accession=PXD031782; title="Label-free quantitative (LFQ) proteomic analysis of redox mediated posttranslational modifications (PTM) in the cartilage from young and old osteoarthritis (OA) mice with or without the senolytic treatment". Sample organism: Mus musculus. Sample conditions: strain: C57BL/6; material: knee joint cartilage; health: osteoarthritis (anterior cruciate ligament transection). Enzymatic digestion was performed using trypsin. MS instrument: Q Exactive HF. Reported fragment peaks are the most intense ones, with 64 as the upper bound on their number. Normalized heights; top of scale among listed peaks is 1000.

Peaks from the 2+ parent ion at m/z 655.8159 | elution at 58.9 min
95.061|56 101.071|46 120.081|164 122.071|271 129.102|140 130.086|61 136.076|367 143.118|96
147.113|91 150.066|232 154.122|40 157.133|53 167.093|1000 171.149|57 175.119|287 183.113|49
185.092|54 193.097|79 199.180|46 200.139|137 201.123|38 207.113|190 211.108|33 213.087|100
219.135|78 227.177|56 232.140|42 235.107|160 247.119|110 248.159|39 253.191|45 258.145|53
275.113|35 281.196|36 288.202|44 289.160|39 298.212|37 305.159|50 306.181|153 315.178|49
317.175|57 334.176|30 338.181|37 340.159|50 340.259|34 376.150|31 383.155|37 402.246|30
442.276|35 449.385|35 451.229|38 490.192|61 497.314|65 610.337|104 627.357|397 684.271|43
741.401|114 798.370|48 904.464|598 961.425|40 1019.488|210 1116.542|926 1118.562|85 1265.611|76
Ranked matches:
* (+57.02)-HPDYNPQNIR (80%)
* H(+57.02)PDYNPQNIR (5%)
Source protein: Cathepsin G (Ctsg, P28293); Organism: Mus musculus
What each peak is, assuming the first: 167.093: a1, 1116.542: y9, 904.464: y7, 627.357: y5, 136.076: immonium Y, 175.119: y1, 1019.488: y8, 741.401: y6, 213.087: internal-PD, 490.192: internal-PDYN, 185.092: internal-PD-CO, 340.159: internal-NPQ, 101.071: immonium Q, 288.202: y2, 684.271: b5, 376.150: internal-PDY, 402.246: y3